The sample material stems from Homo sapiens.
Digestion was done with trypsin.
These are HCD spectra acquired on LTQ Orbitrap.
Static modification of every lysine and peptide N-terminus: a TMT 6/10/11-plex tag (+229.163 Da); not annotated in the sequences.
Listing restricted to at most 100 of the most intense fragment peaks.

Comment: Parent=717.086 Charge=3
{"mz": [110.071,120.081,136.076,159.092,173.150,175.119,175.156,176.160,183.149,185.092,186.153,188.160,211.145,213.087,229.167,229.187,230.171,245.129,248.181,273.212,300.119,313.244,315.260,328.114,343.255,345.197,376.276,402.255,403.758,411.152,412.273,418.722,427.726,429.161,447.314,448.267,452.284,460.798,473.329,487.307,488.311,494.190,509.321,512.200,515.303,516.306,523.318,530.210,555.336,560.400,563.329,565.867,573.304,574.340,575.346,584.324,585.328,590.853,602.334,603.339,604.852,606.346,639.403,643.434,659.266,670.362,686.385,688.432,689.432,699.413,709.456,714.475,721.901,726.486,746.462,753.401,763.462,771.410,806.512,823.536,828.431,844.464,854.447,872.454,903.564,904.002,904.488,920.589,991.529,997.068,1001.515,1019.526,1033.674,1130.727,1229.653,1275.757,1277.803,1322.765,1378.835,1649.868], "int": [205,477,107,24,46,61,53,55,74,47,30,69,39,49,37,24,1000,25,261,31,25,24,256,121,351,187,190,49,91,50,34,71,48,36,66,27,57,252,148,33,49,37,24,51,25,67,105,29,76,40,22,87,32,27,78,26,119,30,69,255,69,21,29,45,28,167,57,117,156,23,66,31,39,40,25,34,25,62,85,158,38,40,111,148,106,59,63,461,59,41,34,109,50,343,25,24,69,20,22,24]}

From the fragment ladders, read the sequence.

Converting the precursor at m/z 717.086 (3+) to neutral mass gives 2148.236 Da.

For the y series, read from the C-terminus and start from water plus a proton (19.018):
y1 376.276: +357.258 = K(+229.16)
y2 473.329: +97.053 = P
y4 726.486: +253.157 = a gap that fits P + R (order open)
y5 823.536: +97.050 = P
y6 920.589: +97.053 = P
y7 1033.674: +113.085 = L/I
y8 1130.727: +97.053 = P
y9 1277.803: +147.076 = F
y10 1378.835: +101.032 = T
Last y ion to MH+: 770.41 = a stretch that the mass alone does not identify

The b series is read from the N-terminus and starts from a proton (1.007):
b1 343.255: +342.248 = L/I with the terminal +229.16
b3 555.336: +212.081 = a gap that fits D + P (order open)
b4 670.362: +115.026 = D
b5 771.410: +101.048 = T
b6 872.454: +101.044 = T
b7 1019.526: +147.072 = F
b9 1229.653: +210.127 = a gap that fits L/I + P (order open)

From these steps alone: L<212.081>DTTFPLPP<253.157>PK. Read L as L or I.

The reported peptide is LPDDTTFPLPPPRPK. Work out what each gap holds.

212.081: PD, 212.080 by calculation
253.157: PR, 253.154 by calculation
Peptide mass: 2148.235 Da (calculated).

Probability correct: 0.99
Labelled peaks: 376.276: y1; 473.329: y2; 726.486: y4; 823.536: y5; 412.273: y5++; 920.589: y6; 460.798: y6++; 1033.674: y7; 1130.727: y8; 565.867: y8++; 1277.803: y9; 639.403: y9++; 1378.835: y10; 904.002: y14++; 343.255: b1; 555.336: b3; 670.362: b4; 771.410: b5; 872.454: b6; 1019.526: b7; 1229.653: b9; 709.456: y4-NH3; 806.512: y5-NH3; 403.758: y5-NH3++; 903.564: y6-NH3; 452.284: y6-NH3++; 753.401: b5-H2O; 854.447: b6-H2O; 1001.515: b7-H2O; 315.260: a1; 844.464: a6; 991.529: a7; 183.149: internal PL-CO; 185.092: internal PD-CO; 211.145: internal PL; 213.087: internal PD; 245.129: internal FP; 328.114: internal PDD; 429.161: internal PDDT; 448.267: internal PPPR; 530.210: internal PDDTT; 120.081: immonium F; 230.171: whole tag